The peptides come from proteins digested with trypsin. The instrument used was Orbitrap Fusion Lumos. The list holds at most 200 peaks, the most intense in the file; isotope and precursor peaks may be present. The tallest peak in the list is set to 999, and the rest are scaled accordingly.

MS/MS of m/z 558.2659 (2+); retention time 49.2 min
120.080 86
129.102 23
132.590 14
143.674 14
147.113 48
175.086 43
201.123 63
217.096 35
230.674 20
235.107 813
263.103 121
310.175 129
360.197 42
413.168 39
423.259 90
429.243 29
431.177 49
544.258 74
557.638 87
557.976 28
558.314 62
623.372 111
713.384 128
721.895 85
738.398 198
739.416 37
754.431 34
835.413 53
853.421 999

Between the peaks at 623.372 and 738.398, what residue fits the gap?
For a gap of 115.026, the match is aspartate (D), with residue mass 115.027.

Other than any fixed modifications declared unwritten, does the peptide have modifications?
No modification to report.

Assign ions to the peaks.
- y7, 853.42
- a2, 235.11
- y6, 738.40
- y2, 310.18
- b2, 263.10
- y5, 623.37
- y3, 423.26
- imm. F, 120.08
- SI internal, 201.12
- y7-18, 835.41
- DDSI internal, 431.18
- y1, 147.11
- y1-18, 129.10

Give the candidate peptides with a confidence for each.
DFDDSILYK, 99%